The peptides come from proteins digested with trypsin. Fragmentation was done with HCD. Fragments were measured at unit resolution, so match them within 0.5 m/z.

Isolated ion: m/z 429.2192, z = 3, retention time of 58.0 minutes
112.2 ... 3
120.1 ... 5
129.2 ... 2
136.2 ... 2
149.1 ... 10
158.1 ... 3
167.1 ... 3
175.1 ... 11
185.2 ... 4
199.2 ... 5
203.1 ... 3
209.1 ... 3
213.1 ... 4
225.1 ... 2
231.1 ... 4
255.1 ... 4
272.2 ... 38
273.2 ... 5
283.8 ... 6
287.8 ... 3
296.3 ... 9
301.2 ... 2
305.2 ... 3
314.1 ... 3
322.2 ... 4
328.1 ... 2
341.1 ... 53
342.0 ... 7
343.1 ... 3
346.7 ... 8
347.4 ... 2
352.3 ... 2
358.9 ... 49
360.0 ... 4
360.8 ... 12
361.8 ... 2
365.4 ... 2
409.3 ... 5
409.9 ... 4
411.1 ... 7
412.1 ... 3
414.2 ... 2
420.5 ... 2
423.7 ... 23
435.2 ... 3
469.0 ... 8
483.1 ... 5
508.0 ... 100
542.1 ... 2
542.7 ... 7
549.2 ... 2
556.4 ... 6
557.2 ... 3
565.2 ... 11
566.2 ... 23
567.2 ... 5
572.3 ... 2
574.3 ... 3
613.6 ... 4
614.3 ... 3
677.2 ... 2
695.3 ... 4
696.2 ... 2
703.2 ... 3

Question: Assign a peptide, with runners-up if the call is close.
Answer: RDYREPFFR
Confidence: confident, 99%

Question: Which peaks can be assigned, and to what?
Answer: 120.1 (imm. F), 136.2 (imm. Y), 175.1 (y1), 272.2 (b2), 296.3 (b4 2+), 322.2 (y2), 360.8 (b5 2+), 435.2 (b3), 469.0 (y3), 508.0 (y7 2+), 565.2 (y8 2+), 566.2 (y4), 567.2 (y4 isotope), 695.3 (y5), 696.2 (y5 isotope)

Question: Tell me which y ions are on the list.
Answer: y1, y2, y3, y4, y5, y7 and y8.